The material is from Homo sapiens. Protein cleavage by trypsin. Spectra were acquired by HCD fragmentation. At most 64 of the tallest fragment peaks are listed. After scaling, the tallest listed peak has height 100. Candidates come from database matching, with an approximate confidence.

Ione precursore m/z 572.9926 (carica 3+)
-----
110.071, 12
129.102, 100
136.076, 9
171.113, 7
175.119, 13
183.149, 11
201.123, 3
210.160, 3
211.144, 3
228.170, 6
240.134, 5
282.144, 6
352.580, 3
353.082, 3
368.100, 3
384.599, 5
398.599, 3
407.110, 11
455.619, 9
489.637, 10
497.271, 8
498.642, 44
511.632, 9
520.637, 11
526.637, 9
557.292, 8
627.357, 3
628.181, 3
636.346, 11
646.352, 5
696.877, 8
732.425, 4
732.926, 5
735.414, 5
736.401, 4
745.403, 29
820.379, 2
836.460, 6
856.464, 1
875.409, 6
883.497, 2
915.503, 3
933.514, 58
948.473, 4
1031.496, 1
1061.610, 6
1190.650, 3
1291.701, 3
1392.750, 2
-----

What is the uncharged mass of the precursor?
Evaluating 3 × (m/z − 1.00728) gives 1715.956 Da.

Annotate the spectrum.
| m/z | ion |
|---|---|
| 933.51 | y(8) |
| 745.40 | y(13)²⁺ |
| 175.12 | y(1) |
| 636.35 | y(5) |
| 557.29 | int(PTTEK) |
| 497.27 | y(13)³⁺ |
| 696.88 | y(12)²⁺ |
| 1061.61 | y(9) |
| 836.46 | y(7) |
| 228.17 | b(2) |
| 735.41 | y(6) |
| 646.35 | y(11)²⁺ |
| 736.40 | y(13)-H2O²⁺ |
| 1291.70 | y(11) |
| 211.14 | b(2)-NH3 |
| 915.50 | y(8)-H2O |
| 1190.65 | y(10) |
| 210.16 | b(2)-H2O |
| 1392.75 | y(12) |

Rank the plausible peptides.
1. KVPTTEKPTVTVNFR (0.99)